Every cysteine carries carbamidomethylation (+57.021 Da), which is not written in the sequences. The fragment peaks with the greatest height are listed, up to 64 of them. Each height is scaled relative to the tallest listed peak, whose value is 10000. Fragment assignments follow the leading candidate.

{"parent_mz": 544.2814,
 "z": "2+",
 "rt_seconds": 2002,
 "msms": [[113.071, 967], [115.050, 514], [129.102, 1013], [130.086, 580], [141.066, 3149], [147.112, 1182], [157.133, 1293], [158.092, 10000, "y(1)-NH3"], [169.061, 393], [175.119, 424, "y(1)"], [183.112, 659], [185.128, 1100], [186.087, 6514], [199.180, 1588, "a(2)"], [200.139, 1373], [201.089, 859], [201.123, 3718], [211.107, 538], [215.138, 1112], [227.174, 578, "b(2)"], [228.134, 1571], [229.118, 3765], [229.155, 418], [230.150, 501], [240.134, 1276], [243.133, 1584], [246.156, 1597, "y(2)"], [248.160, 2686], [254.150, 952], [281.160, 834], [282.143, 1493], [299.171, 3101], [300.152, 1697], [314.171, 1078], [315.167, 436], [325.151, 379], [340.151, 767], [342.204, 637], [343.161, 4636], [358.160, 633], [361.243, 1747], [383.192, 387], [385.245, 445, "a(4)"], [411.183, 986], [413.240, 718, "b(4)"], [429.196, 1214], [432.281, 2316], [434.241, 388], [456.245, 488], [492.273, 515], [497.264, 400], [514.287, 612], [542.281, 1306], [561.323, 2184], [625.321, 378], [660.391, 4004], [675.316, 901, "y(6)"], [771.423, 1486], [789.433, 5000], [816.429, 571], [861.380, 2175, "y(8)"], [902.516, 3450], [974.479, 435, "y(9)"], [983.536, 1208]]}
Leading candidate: ILGEGWADAR, probability 0.99
Modified residues: none; Chemical formula: C48H74N14O15; Calculated monoisotopic mass: 1086.5458 Da; Precursor error: +2.2 ppm; Bond coverage: 5 of 9; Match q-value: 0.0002; Neutral mass: 1086.548 Da; Residues the ladder does not order: G3-E4, G5-D8

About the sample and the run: Digestion was done with trypsin. Fragmentation: HCD; instrument: Q Exactive.